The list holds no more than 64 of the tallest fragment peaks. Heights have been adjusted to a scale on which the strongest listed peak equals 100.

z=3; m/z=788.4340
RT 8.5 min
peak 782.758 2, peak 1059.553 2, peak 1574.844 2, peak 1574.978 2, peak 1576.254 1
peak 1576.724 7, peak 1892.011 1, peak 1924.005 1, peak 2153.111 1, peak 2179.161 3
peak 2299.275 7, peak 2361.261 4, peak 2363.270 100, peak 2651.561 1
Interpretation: SPKKKESVEKAM[Oxidation]KTTTTPEVK
Confidence in the match: weak
Labelled peaks:
peak 782.758 2 "prec-NH3+++", peak 1059.553 2 "b19++", peak 1574.844 2 "unknown", peak 1574.978 2 "unknown", peak 1576.254 1 "unknown"
peak 1576.724 7 "unknown", peak 1892.011 1 "b17+", peak 1924.005 1 "unknown", peak 2153.111 1 "unknown", peak 2179.161 3 "y19+"
peak 2299.275 7 "unknown", peak 2361.261 4 "unknown", peak 2363.270 100 "prec+", peak 2651.561 1 "unknown"

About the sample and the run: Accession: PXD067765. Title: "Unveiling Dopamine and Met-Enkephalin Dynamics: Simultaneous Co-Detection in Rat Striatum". Sample origin: Rattus norvegicus. The workflow contained no protease digestion step. Recorded on timsTOF Pro 2.